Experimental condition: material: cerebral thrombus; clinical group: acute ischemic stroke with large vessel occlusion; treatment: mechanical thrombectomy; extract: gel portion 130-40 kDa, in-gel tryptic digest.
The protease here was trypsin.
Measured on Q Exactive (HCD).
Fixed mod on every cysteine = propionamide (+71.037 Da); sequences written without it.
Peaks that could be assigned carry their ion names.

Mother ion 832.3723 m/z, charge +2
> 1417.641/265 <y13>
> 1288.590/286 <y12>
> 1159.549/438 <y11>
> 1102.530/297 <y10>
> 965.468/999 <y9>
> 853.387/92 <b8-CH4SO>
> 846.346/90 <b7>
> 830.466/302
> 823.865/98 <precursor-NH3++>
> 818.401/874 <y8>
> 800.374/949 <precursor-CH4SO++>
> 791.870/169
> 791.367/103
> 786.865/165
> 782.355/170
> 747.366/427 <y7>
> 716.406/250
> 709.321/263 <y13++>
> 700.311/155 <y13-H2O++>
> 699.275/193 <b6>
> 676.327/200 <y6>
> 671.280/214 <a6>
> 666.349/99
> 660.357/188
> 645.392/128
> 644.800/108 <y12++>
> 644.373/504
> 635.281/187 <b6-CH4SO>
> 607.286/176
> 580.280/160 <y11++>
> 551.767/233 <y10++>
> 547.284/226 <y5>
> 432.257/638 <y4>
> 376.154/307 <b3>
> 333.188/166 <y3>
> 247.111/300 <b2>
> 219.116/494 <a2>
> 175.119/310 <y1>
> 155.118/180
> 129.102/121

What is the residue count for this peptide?
15 residues long.

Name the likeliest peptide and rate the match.
M[+15.9949]VEEGHFAAEDVASR [0.99]

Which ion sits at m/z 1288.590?
m/z 1288.590 is labelled y12, which refers to the last 12 residues (EGHFAAEDVASR), charge 1+.

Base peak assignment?
The signal at m/z 965.468 is annotated y9: the last 9 residues (FAAEDVASR), charge 1+.